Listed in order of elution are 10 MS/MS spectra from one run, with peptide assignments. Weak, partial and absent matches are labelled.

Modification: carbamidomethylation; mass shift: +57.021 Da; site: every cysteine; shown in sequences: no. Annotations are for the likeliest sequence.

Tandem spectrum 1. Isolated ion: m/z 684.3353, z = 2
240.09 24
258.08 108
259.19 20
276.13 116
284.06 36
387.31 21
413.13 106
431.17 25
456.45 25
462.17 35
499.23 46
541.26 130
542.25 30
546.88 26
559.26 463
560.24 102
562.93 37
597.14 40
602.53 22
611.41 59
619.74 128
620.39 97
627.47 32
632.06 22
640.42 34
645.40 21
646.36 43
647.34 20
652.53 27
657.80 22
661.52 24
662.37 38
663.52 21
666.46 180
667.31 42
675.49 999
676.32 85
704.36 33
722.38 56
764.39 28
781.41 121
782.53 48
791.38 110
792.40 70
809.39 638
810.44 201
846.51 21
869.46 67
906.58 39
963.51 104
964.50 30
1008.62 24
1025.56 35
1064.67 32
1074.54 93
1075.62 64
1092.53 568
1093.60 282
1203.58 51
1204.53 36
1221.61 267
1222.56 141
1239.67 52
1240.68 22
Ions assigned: y2+ +EK = 276.13; y4+ +GE = 462.17; y5+ +P = 559.26; y6+ +Y = 722.38; y7+ +F = 869.46; y8+ +R = 1025.56; y9++ +V = 562.93; y10++ +N = 619.74; b4+ = 499.23; b5+ +F = 646.36; b6+ +Y = 809.39; b7+ +P = 906.58; b8+ +G = 963.51; b9+ +E = 1092.53; b10+ +E = 1221.61; y2-H2O+ = 258.08; y5-H2O+ = 541.26; y6-H2O+ = 704.36; b6-H2O+ = 791.38; b9-H2O+ = 1074.54; b10-H2O+ = 1203.58; a6+ = 781.41; p-H2O++ = 675.49; y5+ isotope = 560.24; b5+ isotope = 647.34; b6+ isotope = 810.44; b8+ isotope = 964.50; b9+ isotope = 1093.60; b10+ isotope = 1222.56
Top hit: ENVRFYPGEEK (very strong, 99%)
Modifications: none; Calculated mass: 1366.6517 Da; From protein: Phosphoglycerate kinase (pgk, P40924); Residues: 115-125; Organism: Bacillus subtilis; Neutral mass: 1366.656 Da

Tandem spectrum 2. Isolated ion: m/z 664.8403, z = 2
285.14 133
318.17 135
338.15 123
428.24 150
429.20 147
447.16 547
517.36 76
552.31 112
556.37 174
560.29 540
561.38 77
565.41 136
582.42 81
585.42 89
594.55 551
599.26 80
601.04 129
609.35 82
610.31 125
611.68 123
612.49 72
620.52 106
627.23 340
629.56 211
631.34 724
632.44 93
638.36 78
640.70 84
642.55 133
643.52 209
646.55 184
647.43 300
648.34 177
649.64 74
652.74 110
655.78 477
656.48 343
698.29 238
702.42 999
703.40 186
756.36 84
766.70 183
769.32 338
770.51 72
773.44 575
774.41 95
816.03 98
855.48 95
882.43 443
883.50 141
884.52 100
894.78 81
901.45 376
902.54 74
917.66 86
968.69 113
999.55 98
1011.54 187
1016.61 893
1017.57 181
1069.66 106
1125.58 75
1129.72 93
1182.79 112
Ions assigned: y3+ +NGK = 318.17; y4+ +E = 447.16; y5+ +L = 560.29; y6+ +A = 631.34; y7+ +A = 702.42; y8+ +A = 773.44; y9+ +Q = 901.45; y10+ +D = 1016.61; y11+ +I = 1129.72; y11++ = 565.41; y12++ +A = 601.04; y13++ +G = 629.56; b5+ = 428.24; b7+ +QA = 627.23; b8+ +A = 698.29; b9+ +A = 769.32; b10+ +L = 882.43; b11+ +E = 1011.54; b12+ +N = 1125.58; y8-NH3+ = 756.36; b7-H2O+ = 609.35; b7-NH3+ = 610.31; a4+ = 285.14; a7+ = 599.26; b6+ or y11-H2O++ = 556.37; p-H2O++ = 655.78; y5+ isotope = 561.38; y6+ isotope = 632.44; y7+ isotope = 703.40; b9+ isotope = 770.51; y8+ isotope = 774.41; y9+ isotope = 902.54; y10+ isotope = 1017.57
Top hit: AGAIDQAAALENGK (very strong, 99%)
Modifications: none; Calculated mass: 1327.6732 Da; From protein: Cell wall-associated protease (wprA, P54423); Residues: 32-45; Organism: Bacillus subtilis; Neutral mass: 1327.666 Da

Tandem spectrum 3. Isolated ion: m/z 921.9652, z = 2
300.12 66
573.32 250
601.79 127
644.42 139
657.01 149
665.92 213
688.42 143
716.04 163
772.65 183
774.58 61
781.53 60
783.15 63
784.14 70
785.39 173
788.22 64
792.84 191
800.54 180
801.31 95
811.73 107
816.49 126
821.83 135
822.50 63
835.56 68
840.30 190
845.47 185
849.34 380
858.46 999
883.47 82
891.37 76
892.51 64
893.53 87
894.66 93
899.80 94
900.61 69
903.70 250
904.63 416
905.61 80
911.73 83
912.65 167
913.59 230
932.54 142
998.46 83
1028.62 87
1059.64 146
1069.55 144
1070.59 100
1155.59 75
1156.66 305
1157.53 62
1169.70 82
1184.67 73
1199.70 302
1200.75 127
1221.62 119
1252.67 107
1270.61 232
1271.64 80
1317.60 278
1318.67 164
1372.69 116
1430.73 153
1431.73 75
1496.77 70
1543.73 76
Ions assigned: no ion series assigned
Top hit: unidentified
Neutral mass: 1841.916 Da

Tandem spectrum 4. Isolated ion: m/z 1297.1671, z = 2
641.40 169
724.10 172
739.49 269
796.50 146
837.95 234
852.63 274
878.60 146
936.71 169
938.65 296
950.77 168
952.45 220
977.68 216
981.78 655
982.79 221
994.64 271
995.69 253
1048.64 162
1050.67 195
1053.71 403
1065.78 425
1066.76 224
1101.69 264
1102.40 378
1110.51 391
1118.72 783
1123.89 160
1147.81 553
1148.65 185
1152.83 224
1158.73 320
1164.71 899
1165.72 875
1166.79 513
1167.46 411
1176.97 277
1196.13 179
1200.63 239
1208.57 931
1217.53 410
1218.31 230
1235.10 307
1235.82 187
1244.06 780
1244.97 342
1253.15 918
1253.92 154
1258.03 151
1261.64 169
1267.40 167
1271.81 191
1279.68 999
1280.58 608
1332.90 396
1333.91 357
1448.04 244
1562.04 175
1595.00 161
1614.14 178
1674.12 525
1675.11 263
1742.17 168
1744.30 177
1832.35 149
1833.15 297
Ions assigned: y12+ = 1147.81; y13+ +N = 1261.64; y22++ = 1176.97; b7+ = 739.49; b8+ +L = 852.63; b9+ +E = 981.78; b10+ +H = 1118.72; b12+ +TI = 1332.90; b13++ +N = 724.10; b15+ +NL = 1674.12; b21++ = 1110.51; b23++ +LT = 1217.53; y16-H2O+ = 1595.00; b10-NH3+ = 1101.69; b9+ isotope = 982.79; y12+ isotope = 1148.65; b12+ isotope = 1333.91; b15+ isotope = 1675.11
Top hit: LGAVQNRLEHTINNLSASGENLTAA (very strong, 99%)
Modifications: none; Calculated mass: 2592.3256 Da; From protein: Flagellin (hag, P02968); Residues: 235-259; Organism: Bacillus subtilis; Neutral mass: 2592.320 Da

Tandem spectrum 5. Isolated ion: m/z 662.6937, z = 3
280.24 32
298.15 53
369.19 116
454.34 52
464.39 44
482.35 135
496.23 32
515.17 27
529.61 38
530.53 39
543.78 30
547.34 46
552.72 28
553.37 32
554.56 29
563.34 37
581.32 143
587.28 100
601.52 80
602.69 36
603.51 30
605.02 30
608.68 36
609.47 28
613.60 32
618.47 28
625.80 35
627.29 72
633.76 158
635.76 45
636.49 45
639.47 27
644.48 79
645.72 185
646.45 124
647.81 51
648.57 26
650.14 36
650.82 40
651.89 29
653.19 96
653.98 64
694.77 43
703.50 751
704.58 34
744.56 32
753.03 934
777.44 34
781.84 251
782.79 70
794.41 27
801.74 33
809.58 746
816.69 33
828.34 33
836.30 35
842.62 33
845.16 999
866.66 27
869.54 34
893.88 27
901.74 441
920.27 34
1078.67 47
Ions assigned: y11++ = 646.45; y12++ +N = 703.50; y13++ +V = 753.03; y14++ +L = 809.58; y15++ +A = 845.16; y16++ +I = 901.74; y17+++ +P = 633.76; b3+ +SPI = 298.15; b4+ +A = 369.19; b5+ +L = 482.35; b6+ +V = 581.32; b6-H2O+ = 563.34
Top hit: SPIALVNSVNPYRIEGQ(deam)K (very weak, 35%); or SPIALVN(deam)SVNPYRIEGQK (very weak, 30%); or SPIALVNSVN(deam)PYRIEGQK (very weak, 25%)
Same sequence; the site is what is uncertain.
From protein: Threonine synthase (thrC, P04990); Residues: 146-163; Organism: Bacillus subtilis; Neutral mass: 1985.059 Da

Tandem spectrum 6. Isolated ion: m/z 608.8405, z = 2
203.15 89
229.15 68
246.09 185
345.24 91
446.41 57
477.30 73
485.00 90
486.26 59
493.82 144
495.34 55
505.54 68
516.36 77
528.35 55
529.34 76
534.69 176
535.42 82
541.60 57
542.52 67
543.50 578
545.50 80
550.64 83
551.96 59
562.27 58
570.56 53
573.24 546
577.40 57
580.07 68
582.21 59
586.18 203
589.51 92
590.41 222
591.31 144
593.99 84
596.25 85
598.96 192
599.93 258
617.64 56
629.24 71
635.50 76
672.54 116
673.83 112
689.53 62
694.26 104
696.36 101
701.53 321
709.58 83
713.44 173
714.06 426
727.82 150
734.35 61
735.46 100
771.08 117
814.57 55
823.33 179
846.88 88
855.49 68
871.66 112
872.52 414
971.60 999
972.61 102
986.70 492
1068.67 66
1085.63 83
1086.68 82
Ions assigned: y2+ +NL = 246.09; y3+ +V = 345.24; y5+ +SL = 545.50; y6+ +R = 701.53; y7+ +I = 814.57; y8+ +G = 871.66; y9+ +D = 986.70; y9++ = 493.82; b5+ = 516.36; b6+ +R = 672.54; b8+ +SL = 872.52; b9+ +V = 971.60; y2-NH3+ = 229.15; y5-NH3+ = 528.35; y9-H2O++ = 485.00; b8-NH3+ = 855.49; a2+ = 203.15; y10++ or b10++ = 543.50; b10+ or y10+ = 1085.63; p-H2O++ = 599.93; b9+ isotope = 972.61
Top hit: MVDGIRSLVNL (very strong, 99%)
Modifications: none; Calculated mass: 1215.6645 Da; From protein: Uncharacterized protein YdjO (ydjO, O34759); Residues: 50-60; Organism: Bacillus subtilis; Neutral mass: 1215.666 Da

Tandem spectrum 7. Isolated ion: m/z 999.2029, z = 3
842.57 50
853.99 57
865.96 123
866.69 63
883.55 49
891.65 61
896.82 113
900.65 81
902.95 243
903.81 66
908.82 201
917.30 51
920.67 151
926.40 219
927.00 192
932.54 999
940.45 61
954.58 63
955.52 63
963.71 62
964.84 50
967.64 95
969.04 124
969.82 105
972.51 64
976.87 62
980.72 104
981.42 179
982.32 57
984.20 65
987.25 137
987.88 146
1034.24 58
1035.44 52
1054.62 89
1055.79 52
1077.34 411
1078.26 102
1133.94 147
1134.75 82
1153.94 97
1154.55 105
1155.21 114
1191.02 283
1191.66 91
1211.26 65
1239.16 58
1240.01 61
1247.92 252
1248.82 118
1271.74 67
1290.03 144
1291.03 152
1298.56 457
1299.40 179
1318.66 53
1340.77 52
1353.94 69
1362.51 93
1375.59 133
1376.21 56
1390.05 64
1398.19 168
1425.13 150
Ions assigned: y9+ = 967.64; y10+ +S = 1054.62; y18++ = 1034.24; y19++ +S = 1077.34; y21++ +NL = 1191.02; y23++ +TN = 1298.56; y25++ +AQ = 1398.19; y25+++ = 932.54; b8+ = 842.57; b23++ = 1291.03; b25++ +GL = 1375.59; b26++ +V = 1425.13; y10+ isotope = 1055.79
Top hit: SIAQTNNLSEHYLEQ(deam)LVSPLRNAGLVK (very weak, 30%); or SIAQTNN(deam)LSEHYLEQLVSPLRNAGLVK (very weak, 20%); or SIAQTN(deam)NLSEHYLEQLVSPLRNAGLVK (very weak, 15%); or SIAQTNNLSEHYLEQLVSPLRN(deam)AGLVK (very weak, 10%)
Same sequence; the site is what is uncertain.
Neutral mass: 2994.587 Da

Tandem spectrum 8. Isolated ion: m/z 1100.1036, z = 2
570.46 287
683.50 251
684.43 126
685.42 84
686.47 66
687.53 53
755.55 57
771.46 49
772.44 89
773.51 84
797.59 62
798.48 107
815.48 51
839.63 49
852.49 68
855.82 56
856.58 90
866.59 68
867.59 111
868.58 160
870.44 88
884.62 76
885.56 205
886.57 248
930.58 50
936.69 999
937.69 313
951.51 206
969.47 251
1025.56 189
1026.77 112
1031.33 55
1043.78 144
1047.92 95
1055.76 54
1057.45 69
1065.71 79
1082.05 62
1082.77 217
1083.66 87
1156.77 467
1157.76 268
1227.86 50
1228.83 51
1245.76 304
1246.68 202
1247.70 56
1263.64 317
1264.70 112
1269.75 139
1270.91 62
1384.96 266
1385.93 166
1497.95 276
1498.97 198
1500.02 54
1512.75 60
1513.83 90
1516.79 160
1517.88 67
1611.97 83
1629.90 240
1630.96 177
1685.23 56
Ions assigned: y5+ = 570.46; y6+ +L = 683.50; y8+ +GV = 839.63; y9+ +P = 936.69; y11+ +GY = 1156.77; y12+ +L = 1269.75; y13+ +D = 1384.96; y14+ +I = 1497.95; b8+ = 815.48; b9+ +D = 930.58; b12+ +LGY = 1263.64; b15+ +PGV = 1516.79; b16+ +L = 1629.90; y20-H2O++ = 1055.76; b8-H2O+ = 797.59; b8-NH3+ = 798.48; b10-H2O+ = 1025.56; b12-H2O+ = 1245.76; b16-H2O+ = 1611.97; y10-NH3+ or b11-H2O+ = 1082.77; y9+ isotope = 937.69; y11+ isotope = 1157.76; b12+ isotope = 1264.70; y12+ isotope = 1270.91; y13+ isotope = 1385.93; y14+ isotope = 1498.97; b15+ isotope = 1517.88; b16+ isotope = 1630.96
Top hit: ANTQTSVIDLGYPGVLPVLNK (strong, 90%)
Modifications: none; Calculated mass: 2198.1947 Da; From protein: Aspartyl/glutamyl-tRNA(Asn/Gln) amidotransferase subunit B (gatB, O30509); Residues: 33-53; Organism: Bacillus subtilis; Neutral mass: 2198.193 Da

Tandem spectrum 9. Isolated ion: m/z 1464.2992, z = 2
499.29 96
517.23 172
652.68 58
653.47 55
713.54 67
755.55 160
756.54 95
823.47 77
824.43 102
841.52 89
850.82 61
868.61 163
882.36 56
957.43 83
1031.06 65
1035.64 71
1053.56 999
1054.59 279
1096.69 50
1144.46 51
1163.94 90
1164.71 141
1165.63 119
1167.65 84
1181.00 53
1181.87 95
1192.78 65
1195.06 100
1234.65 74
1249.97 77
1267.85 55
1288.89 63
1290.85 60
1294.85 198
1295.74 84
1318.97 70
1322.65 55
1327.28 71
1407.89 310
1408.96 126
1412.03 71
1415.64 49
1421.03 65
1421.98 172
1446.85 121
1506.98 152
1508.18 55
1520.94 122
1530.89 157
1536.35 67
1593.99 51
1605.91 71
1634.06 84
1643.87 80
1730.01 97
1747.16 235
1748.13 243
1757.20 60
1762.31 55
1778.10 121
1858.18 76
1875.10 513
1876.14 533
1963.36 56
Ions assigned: y5+ = 517.23; y7+ +PV = 713.54; y8+ +Q = 841.52; y10+ +PD = 1053.56; y11+ +Q = 1181.87; y12+ +L = 1294.85; y13+ +L = 1407.89; y14+ +V = 1506.98; y15+ +V = 1605.91; y17+ +GD = 1778.10; y23++ = 1144.46; y28++ = 1421.03; b8+ = 755.55; b9+ +I = 868.61; b15+ = 1421.98; b16+ +V = 1520.94; b17+ +L = 1634.06; b18+ +L = 1747.16; b19+ +Q = 1875.10; y5-H2O+ = 499.29; y8-H2O+ = 823.47; y10-H2O+ = 1035.64; y11-NH3+ = 1164.71; y28-H2O++ = 1412.03; b18-NH3+ = 1730.01; b19-NH3+ = 1858.18; b8+ isotope = 756.54; y10+ isotope = 1054.59; y11-NH3+ isotope = 1165.63; y12+ isotope = 1295.74; y13+ isotope = 1408.96; y14+ isotope = 1508.18; b18+ isotope = 1748.13; b19+ isotope = 1876.14
Top hit: SEVLVLGGIPGQGDVVLLQPDQPVPN(deam)GTK (strong, 90%)
Modifications: deamidation on N26; Calculated mass: 2926.5652 Da; From protein: Probable chaperone CsaA (csaA, P37584); Residues: 80-108; Organism: Bacillus subtilis; Neutral mass: 2926.584 Da

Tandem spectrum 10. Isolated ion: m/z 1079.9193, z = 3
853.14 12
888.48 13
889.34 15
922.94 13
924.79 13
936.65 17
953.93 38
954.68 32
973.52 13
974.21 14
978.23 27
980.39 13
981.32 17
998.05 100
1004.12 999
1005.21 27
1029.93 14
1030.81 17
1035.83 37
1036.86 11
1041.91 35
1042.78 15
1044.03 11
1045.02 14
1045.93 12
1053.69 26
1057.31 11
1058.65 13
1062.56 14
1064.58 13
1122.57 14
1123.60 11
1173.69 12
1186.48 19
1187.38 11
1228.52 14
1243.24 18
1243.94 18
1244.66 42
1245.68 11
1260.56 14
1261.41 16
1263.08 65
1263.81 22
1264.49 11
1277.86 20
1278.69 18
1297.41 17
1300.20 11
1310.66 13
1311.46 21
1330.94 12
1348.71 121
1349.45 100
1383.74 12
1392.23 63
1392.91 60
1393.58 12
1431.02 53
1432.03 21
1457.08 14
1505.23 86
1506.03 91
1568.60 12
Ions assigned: y24++ = 1348.71; y25++ +S = 1392.23; y27++ +PE = 1505.23; y27+++ = 1004.12; y28+++ +N = 1041.91; y27-H2O+++ = 998.05
Top hit: INPESPNIQ(deam)AIVIAPTRELAIQVSEELYK as its M+1 isotope (moderate, 80%)
Neutral mass: 3236.736 Da (M+1 peak)

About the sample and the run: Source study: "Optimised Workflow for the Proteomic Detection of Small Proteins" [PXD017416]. Sample organism: Bacillus subtilis subsp. subtilis str. 168. Conditions of this sample: strain: 168 trp+; material: cells (intracellular proteins); extract: Lys-C digest; method: LTQ Orbitrap Elite, CID. Note that fragmentation was by CID. The fragment scans are low resolution (about ±0.5 m/z).